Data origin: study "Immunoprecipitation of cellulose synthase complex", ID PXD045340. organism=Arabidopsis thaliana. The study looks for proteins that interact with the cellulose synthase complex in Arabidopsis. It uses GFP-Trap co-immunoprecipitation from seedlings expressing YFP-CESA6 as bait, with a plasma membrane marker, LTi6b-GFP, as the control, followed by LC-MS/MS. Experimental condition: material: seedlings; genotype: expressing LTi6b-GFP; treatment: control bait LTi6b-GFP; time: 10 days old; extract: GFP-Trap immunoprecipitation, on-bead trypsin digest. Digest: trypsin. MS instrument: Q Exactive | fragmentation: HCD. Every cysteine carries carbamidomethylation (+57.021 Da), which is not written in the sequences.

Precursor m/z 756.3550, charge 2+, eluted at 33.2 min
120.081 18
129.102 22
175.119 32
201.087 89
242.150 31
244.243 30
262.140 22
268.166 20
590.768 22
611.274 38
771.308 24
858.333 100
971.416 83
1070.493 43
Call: EAIQVISCGYEDK (high, 99%)
Calculated mass: 1510.6974 Da; Mass error: -1.3 ppm; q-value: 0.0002
What each peak is:
262.14 → y2
611.27 → y5
771.31 → y6
858.33 → y7
971.42 → y8
1070.49 → y9
201.09 → b2
129.10 → y1-H2O
590.77 → y10-H2O^2
242.15 → internal IQ